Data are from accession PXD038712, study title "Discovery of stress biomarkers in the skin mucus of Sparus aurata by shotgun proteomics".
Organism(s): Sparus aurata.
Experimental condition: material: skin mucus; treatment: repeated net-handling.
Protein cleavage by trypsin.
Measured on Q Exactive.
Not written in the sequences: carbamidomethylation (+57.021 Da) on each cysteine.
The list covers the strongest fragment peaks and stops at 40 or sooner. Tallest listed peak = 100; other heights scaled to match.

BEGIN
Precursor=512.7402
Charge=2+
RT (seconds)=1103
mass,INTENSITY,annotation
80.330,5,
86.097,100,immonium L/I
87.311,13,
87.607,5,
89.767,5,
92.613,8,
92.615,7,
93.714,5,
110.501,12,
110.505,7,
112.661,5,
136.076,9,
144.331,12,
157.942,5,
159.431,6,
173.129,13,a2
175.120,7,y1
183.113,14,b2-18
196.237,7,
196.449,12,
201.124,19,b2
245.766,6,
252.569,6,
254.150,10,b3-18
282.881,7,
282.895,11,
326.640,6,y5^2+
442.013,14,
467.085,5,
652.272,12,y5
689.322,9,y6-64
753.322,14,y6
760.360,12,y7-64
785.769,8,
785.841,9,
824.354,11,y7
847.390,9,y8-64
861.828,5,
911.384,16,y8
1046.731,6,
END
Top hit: ISATSQM(+15.99)DR 99%
Formula: C39H69N13O17S
Monoisotopic mass: 1023.4655 Da
Explained intensity: 56%
Organism: Sparus aurata
Neutral mass: 1023.466 Da
Order not fixed by the main ion series: S5-D8